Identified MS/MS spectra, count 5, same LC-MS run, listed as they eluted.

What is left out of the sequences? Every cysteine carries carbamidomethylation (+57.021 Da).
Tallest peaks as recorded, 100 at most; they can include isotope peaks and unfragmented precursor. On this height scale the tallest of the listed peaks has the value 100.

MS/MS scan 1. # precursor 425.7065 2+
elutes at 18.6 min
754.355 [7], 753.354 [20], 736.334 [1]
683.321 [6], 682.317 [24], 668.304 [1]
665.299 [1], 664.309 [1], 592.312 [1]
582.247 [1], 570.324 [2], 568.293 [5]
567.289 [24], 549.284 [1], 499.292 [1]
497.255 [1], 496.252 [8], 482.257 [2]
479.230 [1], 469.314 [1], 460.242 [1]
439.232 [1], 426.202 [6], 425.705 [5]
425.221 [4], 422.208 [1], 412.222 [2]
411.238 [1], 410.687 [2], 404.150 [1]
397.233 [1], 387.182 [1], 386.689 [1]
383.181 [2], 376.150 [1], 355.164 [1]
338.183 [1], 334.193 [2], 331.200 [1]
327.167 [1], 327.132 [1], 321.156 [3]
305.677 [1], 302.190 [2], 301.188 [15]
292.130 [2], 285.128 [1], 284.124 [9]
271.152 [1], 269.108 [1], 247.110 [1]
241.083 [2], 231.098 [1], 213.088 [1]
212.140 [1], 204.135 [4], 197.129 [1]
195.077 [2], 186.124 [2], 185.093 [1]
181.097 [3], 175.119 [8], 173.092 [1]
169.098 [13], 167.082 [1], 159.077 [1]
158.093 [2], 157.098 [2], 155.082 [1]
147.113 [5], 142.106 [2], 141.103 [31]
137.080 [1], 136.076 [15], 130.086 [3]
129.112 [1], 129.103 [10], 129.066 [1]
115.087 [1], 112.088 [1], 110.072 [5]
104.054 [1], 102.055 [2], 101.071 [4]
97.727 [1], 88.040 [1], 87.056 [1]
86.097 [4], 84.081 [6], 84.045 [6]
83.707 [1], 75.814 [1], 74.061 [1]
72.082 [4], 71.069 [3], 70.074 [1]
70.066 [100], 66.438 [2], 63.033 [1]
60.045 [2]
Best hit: PADAGTYR (confidence 0.90)
Chemical formula: C36H55N11O13
Cleavages seen: 7 of 7
Precursor neutral mass: 849.398 Da
Interpreted peaks: 175.119 is y1+, 338.183 is y2+, 439.232 is y3+, 496.252 is y4+, 567.289 is y5+, 682.317 is y6+, 753.354 is y7+, 169.098 is b2+, 284.124 is b3+, 355.164 is b4+, 158.093 is y1-NH3+, 321.156 is y2-NH3+, 422.208 is y3-NH3+, 479.230 is y4-NH3+, 549.284 is y5-H2O+, 664.309 is y6-H2O+, 736.334 is y7-NH3+, 141.103 is a2+, 327.167 is a4+, 425.705 is parent++, 101.071 is int AG-CO, 129.066 is int AG, 159.077 is int GT, 70.066 is immonium P, 74.061 is immonium T, 88.040 is immonium D, 112.088 is immonium R-NH3, 129.112 is immonium R, 136.076 is immonium Y, 71.069 is immonium P isotope, 137.080 is immonium Y isotope, 142.106 is a2+ isotope, 285.128 is b3+ isotope, 497.255 is y4+ isotope, 568.293 is y5+ isotope, 683.321 is y6+ isotope, 754.355 is y7+ isotope

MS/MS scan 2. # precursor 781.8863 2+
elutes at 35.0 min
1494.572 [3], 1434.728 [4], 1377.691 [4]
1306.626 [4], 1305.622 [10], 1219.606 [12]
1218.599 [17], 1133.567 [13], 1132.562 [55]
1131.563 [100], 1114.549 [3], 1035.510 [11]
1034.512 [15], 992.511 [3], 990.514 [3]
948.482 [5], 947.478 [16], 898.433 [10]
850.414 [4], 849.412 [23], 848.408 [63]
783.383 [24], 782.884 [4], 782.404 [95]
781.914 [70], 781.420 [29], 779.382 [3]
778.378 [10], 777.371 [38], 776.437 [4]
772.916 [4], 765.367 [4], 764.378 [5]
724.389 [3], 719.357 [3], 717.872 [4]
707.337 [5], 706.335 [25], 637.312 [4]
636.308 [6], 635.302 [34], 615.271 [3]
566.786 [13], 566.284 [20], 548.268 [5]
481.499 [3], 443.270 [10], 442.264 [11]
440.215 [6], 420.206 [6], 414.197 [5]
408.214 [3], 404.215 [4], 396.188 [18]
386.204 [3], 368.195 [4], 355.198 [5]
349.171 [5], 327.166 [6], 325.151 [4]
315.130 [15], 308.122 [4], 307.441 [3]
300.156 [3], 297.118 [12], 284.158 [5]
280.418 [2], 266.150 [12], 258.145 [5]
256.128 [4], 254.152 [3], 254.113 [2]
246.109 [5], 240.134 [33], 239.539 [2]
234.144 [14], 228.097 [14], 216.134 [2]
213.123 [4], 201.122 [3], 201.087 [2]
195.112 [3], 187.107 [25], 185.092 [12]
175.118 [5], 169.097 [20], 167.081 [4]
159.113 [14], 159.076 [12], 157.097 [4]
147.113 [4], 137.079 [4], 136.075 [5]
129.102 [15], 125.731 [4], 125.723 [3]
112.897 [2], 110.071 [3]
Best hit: VSASSPSVAAASQADSK (confidence 0.99)
Chemical formula: C63H107N19O27
Cleavages seen: 15 of 16
Protein: Glucocorticoid receptor (Nr3c1, P06537)
Location: 42-58
Precursor neutral mass: 1561.758 Da
Interpreted peaks: 147.113 is y1+, 234.144 is y2+, 349.171 is y3+, 420.206 is y4+, 548.268 is y5+, 635.302 is y6+, 706.335 is y7+, 777.371 is y8+, 848.408 is y9+, 947.478 is y10+, 1034.512 is y11+, 1131.563 is y12+, 566.284 is y12++, 1218.599 is y13+, 1305.622 is y14+, 187.107 is b2+, 258.145 is b3+, 129.102 is y1-H2O+, 216.134 is y2-H2O+, 169.097 is b2-H2O+, 240.134 is b3-H2O+, 327.166 is b4-H2O+, 414.197 is b5-H2O+, 159.113 is a2+, 157.097 is int SP-CO, 159.076 is int SA, 167.081 is int SP-H2O, 185.092 is int SP, 228.097 is int SAS-H2O, 246.109 is int SAS, 266.150 is int PSV-H2O, 284.158 is int PSV, 315.130 is int QAD, 355.198 is int PSVA, 566.786 is y12++ isotope, 636.308 is y6+ isotope, 637.312 is y6+ 2nd isotope, 707.337 is y7+ isotope, 778.378 is y8+ isotope, 779.382 is y8+ 2nd isotope, 849.412 is y9+ isotope, 850.414 is y9+ 2nd isotope, 948.482 is y10+ isotope, 1035.510 is y11+ isotope, 1132.562 is y12+ isotope, 1133.567 is y12+ 2nd isotope, 1219.606 is y13+ isotope, 1306.626 is y14+ isotope

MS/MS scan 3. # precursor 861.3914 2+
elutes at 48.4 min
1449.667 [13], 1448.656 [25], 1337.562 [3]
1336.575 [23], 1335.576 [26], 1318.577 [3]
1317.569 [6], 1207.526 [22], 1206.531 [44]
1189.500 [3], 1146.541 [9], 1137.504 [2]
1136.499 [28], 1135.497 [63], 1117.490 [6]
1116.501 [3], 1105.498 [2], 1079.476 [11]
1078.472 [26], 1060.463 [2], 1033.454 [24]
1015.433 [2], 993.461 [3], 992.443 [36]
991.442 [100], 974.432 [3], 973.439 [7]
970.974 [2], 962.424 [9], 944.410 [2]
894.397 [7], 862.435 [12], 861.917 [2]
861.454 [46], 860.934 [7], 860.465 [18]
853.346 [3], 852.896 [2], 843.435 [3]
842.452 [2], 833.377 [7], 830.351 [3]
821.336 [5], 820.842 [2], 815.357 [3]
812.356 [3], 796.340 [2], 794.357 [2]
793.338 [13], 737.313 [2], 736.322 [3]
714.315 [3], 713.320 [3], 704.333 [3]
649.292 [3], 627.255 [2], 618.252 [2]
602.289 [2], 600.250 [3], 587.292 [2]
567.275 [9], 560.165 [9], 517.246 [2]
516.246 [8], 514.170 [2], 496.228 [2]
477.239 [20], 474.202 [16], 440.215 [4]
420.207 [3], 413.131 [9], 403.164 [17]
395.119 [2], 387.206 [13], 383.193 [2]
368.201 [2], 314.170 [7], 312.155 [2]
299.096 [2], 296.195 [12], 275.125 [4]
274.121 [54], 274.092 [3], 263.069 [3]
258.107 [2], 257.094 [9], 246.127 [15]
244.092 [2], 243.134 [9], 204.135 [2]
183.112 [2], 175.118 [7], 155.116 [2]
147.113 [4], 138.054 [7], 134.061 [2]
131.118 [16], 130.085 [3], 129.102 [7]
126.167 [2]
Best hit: ICLEAGSPTGSGDQSSR (confidence 0.99)
Chemical formula: C67H112N22O29S
Cleavages seen: 12 of 16
Protein: APC membrane recruitment protein 2 (Amer2, Q8CCJ4)
Location: 274-290
Precursor neutral mass: 1720.768 Da
Interpreted peaks: 175.118 is y1+, 477.239 is y4+, 649.292 is y6+, 736.322 is y7+, 793.338 is y8+, 894.397 is y9+, 991.442 is y10+, 496.228 is y10++, 1078.472 is y11+, 1135.497 is y12+, 1206.531 is y13+, 1335.576 is y14+, 1448.656 is y15+, 274.121 is b2+, 387.206 is b3+, 516.246 is b4+, 973.439 is y10-H2O+, 1060.463 is y11-H2O+, 1117.490 is y12-H2O+, 1189.500 is y13-NH3+, 1317.569 is y14-H2O+, 796.340 is y16-NH3++, 713.320 is b7-H2O+, 246.127 is a2+, 243.134 is int LE, 244.092 is int DQ, 258.107 is int EAG, 314.170 is int LEA, 403.164 is int CLE, 474.202 is int CLEA, 275.125 is b2+ isotope, 517.246 is b4+ isotope, 992.443 is y10+ isotope, 1079.476 is y11+ isotope, 1136.499 is y12+ isotope, 1137.504 is y12+ 2nd isotope, 1207.526 is y13+ isotope, 1318.577 is y14-H2O+ isotope, 1336.575 is y14+ isotope, 1449.667 is y15+ isotope
Likely interfering peptide: EGEDM(+15.99)IAEEHFGSEK (2+), giving 147.113 is y1+, 420.207 is y4+, 567.275 is y5+, 704.333 is y6+, 833.377 is y7+, 962.424 is y8+, 1033.454 is y9+, 1146.541 is y10+

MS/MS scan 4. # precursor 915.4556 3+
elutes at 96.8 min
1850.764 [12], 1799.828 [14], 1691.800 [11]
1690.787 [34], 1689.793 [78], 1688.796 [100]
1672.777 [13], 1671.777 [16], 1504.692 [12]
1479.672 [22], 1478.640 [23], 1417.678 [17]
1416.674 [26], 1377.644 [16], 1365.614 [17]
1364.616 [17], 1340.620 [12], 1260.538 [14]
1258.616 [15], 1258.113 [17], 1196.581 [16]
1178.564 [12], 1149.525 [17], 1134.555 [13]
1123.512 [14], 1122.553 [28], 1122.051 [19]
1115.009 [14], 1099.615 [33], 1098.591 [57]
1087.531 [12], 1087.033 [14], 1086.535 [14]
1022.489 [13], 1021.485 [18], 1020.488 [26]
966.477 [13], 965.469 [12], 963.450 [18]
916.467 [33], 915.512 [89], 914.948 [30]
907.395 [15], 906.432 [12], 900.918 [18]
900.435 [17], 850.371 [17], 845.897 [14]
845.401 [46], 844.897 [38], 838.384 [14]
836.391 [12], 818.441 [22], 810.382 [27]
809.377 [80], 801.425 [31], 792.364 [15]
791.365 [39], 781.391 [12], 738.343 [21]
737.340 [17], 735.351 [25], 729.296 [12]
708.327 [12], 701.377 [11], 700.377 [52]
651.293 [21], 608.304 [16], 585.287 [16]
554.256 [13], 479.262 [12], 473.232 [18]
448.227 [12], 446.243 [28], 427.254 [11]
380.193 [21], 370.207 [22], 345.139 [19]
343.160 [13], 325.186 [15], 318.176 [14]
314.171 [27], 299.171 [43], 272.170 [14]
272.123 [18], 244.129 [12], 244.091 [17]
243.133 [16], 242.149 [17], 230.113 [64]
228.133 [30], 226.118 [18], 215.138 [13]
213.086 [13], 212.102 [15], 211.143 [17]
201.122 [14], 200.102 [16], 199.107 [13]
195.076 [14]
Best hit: TPPDQQAAPGPQVEETPTVTPWVGNK (confidence 0.90)
Chemical formula: C121H186N32O41
Cleavages seen: 10 of 25
Protein: NAC-alpha domain-containing protein 1 (Nacad, Q5SWP3)
Location: 547-572
Precursor neutral mass: 2743.345 Da
Interpreted peaks: 318.176 is y3+, 700.377 is y6+, 801.425 is y7+, 1098.591 is y10+, 199.107 is b2+, 738.343 is b7+, 809.377 is b8+, 906.432 is b9+, 963.450 is b10+, 1416.674 is b14+, 244.129 is y2-NH3+, 791.365 is b8-H2O+, 226.118 is int APG, 325.186 is int PQV, 380.193 is int PGPQ, 479.262 is int PGPQV, 608.304 is int PGPQVE, 701.377 is y6+ isotope, 792.364 is b8-H2O+ isotope, 810.382 is b8+ isotope, 1417.678 is b14+ isotope
Likely interfering peptide: TQDGVALEIQPLNSQEGLDSEDKEK (3+), giving 230.113 is b2+, 345.139 is b3+, 735.351 is y6+, 1020.488 is y9+, 1149.525 is y10+, 1364.616 is y12+, 1688.796 is y15+

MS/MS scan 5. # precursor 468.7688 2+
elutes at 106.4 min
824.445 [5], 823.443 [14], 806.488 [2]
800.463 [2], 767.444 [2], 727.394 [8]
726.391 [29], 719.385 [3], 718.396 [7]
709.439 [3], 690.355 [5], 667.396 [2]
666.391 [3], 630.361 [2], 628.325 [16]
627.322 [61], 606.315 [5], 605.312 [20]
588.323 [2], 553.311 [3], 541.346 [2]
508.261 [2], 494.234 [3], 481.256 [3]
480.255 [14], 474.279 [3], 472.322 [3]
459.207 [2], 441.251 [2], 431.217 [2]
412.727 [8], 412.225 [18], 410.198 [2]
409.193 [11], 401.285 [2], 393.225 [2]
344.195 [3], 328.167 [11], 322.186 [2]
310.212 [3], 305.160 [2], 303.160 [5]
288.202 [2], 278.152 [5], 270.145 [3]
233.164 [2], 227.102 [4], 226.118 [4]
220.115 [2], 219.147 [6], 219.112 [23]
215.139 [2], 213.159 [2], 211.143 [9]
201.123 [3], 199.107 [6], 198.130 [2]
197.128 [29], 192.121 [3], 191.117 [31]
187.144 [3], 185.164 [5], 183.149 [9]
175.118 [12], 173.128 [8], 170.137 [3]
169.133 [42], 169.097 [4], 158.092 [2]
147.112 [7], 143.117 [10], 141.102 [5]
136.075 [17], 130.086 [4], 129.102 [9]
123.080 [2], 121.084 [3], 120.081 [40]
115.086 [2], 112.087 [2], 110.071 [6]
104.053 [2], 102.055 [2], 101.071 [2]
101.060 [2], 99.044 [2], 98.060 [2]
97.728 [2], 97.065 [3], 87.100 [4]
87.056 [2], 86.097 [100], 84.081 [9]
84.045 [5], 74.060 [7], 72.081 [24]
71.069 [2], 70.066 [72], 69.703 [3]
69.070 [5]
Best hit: IPVFSAFR (confidence 0.99)
Chemical formula: C46H69N11O10
Cleavages seen: 7 of 7
Protein: Endonuclease domain-containing 1 protein (Endod1, Q8C522)
Location: 75-82
Precursor neutral mass: 935.523 Da
Interpreted peaks: 175.118 is y1+, 322.186 is y2+, 393.225 is y3+, 480.255 is y4+, 627.322 is y5+, 726.391 is y6+, 823.443 is y7+, 412.225 is y7++, 211.143 is b2+, 310.212 is b3+, 158.092 is y1-NH3+, 305.160 is y2-NH3+, 183.149 is a2+, 169.133 is int PV-CO, 191.117 is int AF-CO, 197.128 is int PV, 219.112 is int AF, 344.195 is int PVF, 70.066 is immonium P, 72.081 is immonium V, 86.097 is immonium L/I, 112.087 is immonium R-NH3, 120.081 is immonium F, 71.069 is immonium P isotope, 87.100 is immonium L/I isotope, 121.084 is immonium F isotope, 170.137 is int PV-CO isotope, 192.121 is int AF-CO isotope, 198.130 is int PV isotope, 220.115 is int AF isotope, 412.727 is y7++ isotope, 481.256 is y4+ isotope, 628.325 is y5+ isotope, 727.394 is y6+ isotope, 824.445 is y7+ isotope

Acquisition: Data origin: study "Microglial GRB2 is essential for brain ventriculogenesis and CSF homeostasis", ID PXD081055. Organism: Mus musculus. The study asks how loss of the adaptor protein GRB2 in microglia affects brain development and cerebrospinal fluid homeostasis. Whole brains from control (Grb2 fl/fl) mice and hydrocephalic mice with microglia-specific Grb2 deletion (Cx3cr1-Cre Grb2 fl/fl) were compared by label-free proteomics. Whole brain lysed in RIPA, reduced, alkylated, chloroform/methanol precipitated, LysC/trypsin digested, C18 desalted; nanoLC (nanoACQUITY C18, 180 min gradient) on Q Exactive Plus, data-dependent top-20 HCD, label-free quantification. Conditions of this sample: material: whole brain; genotype: wild type (Grb2 fl/fl control). Cleavage enzyme: trypsin. The mass spectrometer used was Q Exactive Plus, with HCD as the fragmentation method.